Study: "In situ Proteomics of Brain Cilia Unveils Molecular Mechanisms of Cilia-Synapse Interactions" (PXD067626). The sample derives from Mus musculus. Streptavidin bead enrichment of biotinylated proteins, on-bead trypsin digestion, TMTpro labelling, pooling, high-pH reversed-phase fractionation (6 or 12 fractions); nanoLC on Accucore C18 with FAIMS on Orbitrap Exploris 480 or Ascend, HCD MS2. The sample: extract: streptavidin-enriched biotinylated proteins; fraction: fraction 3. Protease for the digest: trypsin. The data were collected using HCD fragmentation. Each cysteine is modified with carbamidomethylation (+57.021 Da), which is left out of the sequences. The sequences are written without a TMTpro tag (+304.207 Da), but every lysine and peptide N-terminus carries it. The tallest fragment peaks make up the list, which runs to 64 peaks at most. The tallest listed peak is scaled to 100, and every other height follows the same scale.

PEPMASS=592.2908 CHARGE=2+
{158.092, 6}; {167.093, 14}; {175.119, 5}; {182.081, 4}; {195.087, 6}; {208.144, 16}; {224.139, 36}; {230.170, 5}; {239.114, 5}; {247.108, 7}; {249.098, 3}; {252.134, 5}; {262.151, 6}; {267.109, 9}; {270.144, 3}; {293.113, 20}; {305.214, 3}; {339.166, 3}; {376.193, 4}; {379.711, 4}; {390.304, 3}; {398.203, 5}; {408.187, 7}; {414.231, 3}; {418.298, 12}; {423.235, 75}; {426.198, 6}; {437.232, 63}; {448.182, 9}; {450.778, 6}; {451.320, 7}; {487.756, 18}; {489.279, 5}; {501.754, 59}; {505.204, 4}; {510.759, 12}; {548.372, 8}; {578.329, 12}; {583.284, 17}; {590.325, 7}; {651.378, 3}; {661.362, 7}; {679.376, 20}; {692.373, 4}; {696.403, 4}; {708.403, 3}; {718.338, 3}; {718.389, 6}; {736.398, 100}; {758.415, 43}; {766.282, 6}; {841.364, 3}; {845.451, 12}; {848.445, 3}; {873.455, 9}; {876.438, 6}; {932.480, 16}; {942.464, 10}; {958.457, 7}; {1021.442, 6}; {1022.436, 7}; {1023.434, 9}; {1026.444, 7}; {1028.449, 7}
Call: LCTGHEY
Probability: 98%
Formula: C45[13C]7H79N11[15N]2O16S; Theoretical neutral mass: 1182.5664 Da; Explained intensity: 49%; Cleavages seen: 6 of 6; From protein: Calcium/calmodulin-dependent protein kinase type II subunit beta (Camk2b, P28652); Protein positions: 34-40; Protein's organism: Mus musculus; Order not shown by the fragments: none
What each peak is:
m/z 736.398: b4
m/z 437.232: b5²⁺
m/z 501.754: b6²⁺
m/z 679.376: b3
m/z 293.113: y2-H2O
m/z 583.284: p-H2O²⁺
m/z 167.093: int. GH-CO
m/z 578.329: b2
m/z 418.298: b1
m/z 873.455: b5
m/z 267.109: int. HE
m/z 448.182: y3
m/z 661.362: b3-H2O
m/z 766.282: y6
m/z 195.087: int. GH
m/z 718.389: b4-H2O
m/z 239.114: int. HE-CO
m/z 182.081: y1
m/z 505.204: y4
m/z 651.378: a3
m/z 708.403: a4
m/z 305.214: tag ion
m/z 390.304: a1
m/z 249.098: int. HE-H2O